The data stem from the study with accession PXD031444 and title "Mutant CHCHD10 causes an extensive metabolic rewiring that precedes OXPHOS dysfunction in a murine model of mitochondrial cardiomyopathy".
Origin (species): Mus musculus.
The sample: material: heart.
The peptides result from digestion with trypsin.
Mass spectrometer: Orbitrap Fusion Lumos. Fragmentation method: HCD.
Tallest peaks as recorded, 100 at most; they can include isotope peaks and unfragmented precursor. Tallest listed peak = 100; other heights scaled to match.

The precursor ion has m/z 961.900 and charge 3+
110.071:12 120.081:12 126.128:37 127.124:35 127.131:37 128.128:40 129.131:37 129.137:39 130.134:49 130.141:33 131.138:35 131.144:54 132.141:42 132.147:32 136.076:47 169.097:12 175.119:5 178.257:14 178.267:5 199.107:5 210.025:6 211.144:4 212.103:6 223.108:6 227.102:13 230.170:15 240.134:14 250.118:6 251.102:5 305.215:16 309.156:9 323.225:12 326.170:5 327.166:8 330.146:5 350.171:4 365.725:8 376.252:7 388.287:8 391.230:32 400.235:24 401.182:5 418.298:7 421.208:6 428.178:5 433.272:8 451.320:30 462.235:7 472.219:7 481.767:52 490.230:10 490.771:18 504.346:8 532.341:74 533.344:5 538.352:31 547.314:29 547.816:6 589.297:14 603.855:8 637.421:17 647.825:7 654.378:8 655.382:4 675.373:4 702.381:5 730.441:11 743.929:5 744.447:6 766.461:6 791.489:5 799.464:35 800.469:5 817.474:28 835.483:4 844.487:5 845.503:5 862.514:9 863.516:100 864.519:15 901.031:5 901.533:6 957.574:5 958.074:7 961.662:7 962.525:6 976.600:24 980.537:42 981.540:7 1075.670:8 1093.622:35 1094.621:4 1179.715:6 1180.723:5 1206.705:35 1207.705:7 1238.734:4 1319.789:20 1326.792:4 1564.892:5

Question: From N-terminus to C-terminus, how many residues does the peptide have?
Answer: 22 residues in total.

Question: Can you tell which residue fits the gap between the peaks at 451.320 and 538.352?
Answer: The residue mass of serine (S) is 87.032, which matches the gap of 87.032.

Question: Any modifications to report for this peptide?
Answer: Yes, the following: a TMTpro tag on the N-terminus and a TMTpro tag on K22.

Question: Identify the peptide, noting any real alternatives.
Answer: [+304.2071]-AGVPTSYLLIPAASYVLPEVSK[+304.2071]
How sure: confident, 99%

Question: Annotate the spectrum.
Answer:
863.516: y5
532.341: b3
131.144: reporter
130.134: reporter
136.076: immonium Y
980.537: b7
132.141: reporter
128.128: reporter
129.137: reporter
127.131: reporter
129.131: reporter
126.128: reporter
799.464: b6-H2O
1093.622: b8
1206.705: b9
131.138: reporter
127.124: reporter
130.141: reporter
132.147: reporter
538.352: y2
451.320: y1
817.474: b6
976.600: y6
1319.789: b10
637.421: y3
305.215: tag ion
864.519: y5 iso1
240.134: internal-PAA
589.297: internal-PAASYV
227.102: internal-PE
169.097: internal-PA
730.441: b5
490.230: internal-PAASY
433.272: b2
1075.670: y7
504.346: a3
654.378: y9-H2O^2
327.166: internal-PAAS
1207.705: b9 iso1
981.540: b7 iso1
376.252: b1
766.461: y4
421.208: internal-ASYV
223.108: internal-SY-CO
251.102: internal-SY
533.344: b3 iso1
199.107: internal-PT
326.170: internal-PEV
845.503: y5-H2O
800.469: b6-H2O iso1
1564.892: y12
1094.621: b8 iso1
211.144: internal-IP
350.171: internal-SYV
675.373: internal-PTSYLL
1238.734: y8